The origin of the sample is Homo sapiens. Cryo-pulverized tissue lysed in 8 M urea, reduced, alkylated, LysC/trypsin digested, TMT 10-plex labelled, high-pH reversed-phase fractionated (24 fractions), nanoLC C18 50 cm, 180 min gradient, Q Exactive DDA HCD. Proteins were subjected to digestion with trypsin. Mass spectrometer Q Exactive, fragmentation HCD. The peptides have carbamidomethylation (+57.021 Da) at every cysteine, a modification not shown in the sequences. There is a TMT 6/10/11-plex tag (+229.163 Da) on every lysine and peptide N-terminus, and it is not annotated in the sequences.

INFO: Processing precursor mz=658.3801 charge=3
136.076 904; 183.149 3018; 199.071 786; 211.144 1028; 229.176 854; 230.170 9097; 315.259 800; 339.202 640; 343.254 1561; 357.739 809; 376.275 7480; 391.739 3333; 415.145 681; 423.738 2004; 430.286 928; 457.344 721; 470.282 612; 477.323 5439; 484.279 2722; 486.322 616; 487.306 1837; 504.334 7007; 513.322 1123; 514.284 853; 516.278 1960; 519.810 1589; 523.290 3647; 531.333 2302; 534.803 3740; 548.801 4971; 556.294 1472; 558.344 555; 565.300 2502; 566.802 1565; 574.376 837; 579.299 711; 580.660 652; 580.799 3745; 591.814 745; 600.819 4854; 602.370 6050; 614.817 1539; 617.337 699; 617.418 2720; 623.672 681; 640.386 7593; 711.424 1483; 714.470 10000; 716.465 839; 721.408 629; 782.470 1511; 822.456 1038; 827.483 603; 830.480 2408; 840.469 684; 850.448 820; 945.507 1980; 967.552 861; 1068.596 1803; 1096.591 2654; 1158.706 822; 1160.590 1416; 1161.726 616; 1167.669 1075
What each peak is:
376.275  y_1
504.334  y_2
617.418  y_3
714.470  y_4
357.739  y_4(2+)
423.738  b_5(2+)
516.278  b_7(2+)
1160.590  b_8
580.799  b_8(2+)
486.322  y_2-H2O
487.306  y_2-NH3
519.810  y_7-H2O(2+)
782.470  b_5-CH4SO
967.552  b_7-CH4SO
1096.591  b_8-CH4SO
457.344  a_2
339.202  internal PIQ
230.170  cleaved tag
Candidate: RVM(+15.99)VDANEVPIQK (0.99)
Modifications: oxidation on M3; Formula: C80[13C]8H151N21[15N]2O25S; Theoretical neutral mass: 1972.1181 Da; Mass error: +0.2 ppm; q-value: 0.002; Protein: Glycine amidinotransferase, mitochondrial (GATM, P50440); Position in protein: 369-381